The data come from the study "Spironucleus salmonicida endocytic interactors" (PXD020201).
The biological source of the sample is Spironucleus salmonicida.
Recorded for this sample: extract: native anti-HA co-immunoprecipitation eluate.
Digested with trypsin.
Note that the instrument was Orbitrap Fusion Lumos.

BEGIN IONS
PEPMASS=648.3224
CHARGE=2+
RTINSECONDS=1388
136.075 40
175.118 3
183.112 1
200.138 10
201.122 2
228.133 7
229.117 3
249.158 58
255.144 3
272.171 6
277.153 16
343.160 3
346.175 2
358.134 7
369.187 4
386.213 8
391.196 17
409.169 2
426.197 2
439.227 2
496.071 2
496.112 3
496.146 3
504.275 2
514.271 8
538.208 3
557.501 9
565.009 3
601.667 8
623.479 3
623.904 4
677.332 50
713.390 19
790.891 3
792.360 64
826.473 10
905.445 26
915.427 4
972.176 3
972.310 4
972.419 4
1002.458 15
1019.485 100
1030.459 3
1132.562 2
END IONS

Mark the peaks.
175.12 y1
272.17 y2
386.21 y3
514.27 y4
677.33 y5
792.36 y6
905.45 y7
1019.49 y8
1132.56 y9
277.15 b2
391.20 b3
504.28 b4
255.14 y2-NH3
369.19 y3-NH3
1002.46 y8-NH3
249.16 a2
200.14 internal IN-CO
201.12 internal LD-CO
228.13 internal IN
229.12 internal LD
343.16 internal NLD
136.08 immonium Y

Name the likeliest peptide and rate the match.
YINLDYQNPR 0.99

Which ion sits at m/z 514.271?
The signal at m/z 514.271 corresponds to y4, namely the last 4 residues (QNPR), charge 1+.

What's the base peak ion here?
Peak m/z 1019.485 -> y8: the last 8 residues (NLDYQNPR), charge 1+.

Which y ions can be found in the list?
y1, y2, y3, y4, y5, y6, y7, y8 and y9.